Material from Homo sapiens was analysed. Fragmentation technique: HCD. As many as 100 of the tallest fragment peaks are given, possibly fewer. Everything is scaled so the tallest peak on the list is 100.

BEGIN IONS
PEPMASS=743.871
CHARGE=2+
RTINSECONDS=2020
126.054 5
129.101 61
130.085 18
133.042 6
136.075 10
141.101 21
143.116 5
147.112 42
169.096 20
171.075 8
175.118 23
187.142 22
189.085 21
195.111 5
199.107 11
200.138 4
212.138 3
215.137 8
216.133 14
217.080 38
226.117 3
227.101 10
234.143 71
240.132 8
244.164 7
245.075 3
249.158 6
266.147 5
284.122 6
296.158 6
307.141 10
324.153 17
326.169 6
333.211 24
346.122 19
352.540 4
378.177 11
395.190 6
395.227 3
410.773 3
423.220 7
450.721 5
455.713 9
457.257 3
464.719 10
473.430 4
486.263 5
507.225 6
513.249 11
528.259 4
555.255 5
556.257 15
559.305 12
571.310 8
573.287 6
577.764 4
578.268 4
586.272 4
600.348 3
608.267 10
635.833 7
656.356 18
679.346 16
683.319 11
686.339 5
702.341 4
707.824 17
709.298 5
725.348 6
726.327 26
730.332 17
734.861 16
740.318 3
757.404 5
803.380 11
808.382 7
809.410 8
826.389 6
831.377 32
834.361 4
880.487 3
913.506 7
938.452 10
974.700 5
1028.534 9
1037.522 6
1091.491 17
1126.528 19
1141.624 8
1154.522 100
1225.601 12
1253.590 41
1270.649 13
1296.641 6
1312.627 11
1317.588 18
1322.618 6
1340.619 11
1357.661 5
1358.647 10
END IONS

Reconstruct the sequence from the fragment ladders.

For precursor m/z 743.871 and charge 2+: neutral mass 1485.727 Da.

Stepping through the y ions from the C-terminus, beginning from water plus a proton (19.018):
y1 147.112: +128.094 = K
y2 234.143: +87.031 = S
y3 333.211: +99.068 = V
y5 559.305: +226.094 = tentatively E + P, order unknown
y6 656.356: +97.051 = P
y7 757.404: +101.048 = T
y8 913.506: +156.102 = R
y9 1028.534: +115.028 = D
y11 1270.649: +242.115 = tentatively E + L/I, or N + Q, order unknown
MH+ exceeds the last y ion by 216.09, corresponding to tentatively D + T, or E + S, order unknown

b fragments, read from the N-terminus, starting with one proton (1.007):
b2 217.080: +216.073 = tentatively D + T, or E + S, order unknown
b3 346.122: +129.042 = E
b 730.332: +384.210 = a gap that this step does not resolve
b 831.377: +101.045 = T
b 1154.522: +323.145 = tentatively H + W, order unknown
b 1253.590: +99.068 = V
b 1340.619: +87.029 = S
How far from the last b ion to MH+ minus water? 128.11 = K

The complement of y 1028.534 lies 113.09 from b 346.122: L/I

Partial sequence: <216.073>ELDRTP<226.094>VSK. Any L could be I.

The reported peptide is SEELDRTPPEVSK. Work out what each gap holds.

216.073 Da is SE, whose residues add up to 216.075.
226.094 Da is PE, whose residues add up to 226.095.
The whole peptide comes to 1485.731 Da, against 1485.727 measured.

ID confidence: confident, 99%
Fragment annotation: 129.101 [y1-H2O] | 130.085 [y1-NH3] | 147.112 [y1] | 189.085 [a2] | 195.111 [PP internal] | 199.107 [TP internal] | 216.133 [y2-H2O] | 217.080 [b2] | 227.101 [PE internal] | 234.143 [y2] | 296.158 [TPP internal] | 324.153 [PPE internal] | 326.169 [PEV internal] | 333.211 [y3] | 346.122 [b3] | 423.220 [PPEV internal] | 455.713 [b8-H2O²⁺] | 457.257 [y8²⁺] | 464.719 [b8²⁺] | 486.263 [LDRT internal] | 513.249 [b9²⁺] | 559.305 [y5] | 571.310 [y10²⁺] | 577.764 [b10²⁺] | 578.268 [b10²⁺+i] | 635.833 [y11²⁺] | 656.356 [y6] | 702.341 [a6] | 730.332 [b6] | 734.861 [prec-H2O²⁺] | 757.404 [y7] | 803.380 [a7] | 831.377 [b7] | 913.506 [y8] | 1028.534 [y9] | 1126.528 [a10] | 1154.522 [b10] | 1225.601 [a11] | 1253.590 [b11] | 1270.649 [y11] | 1312.627 [a12] | 1322.618 [b12-H2O] | 1340.619 [b12]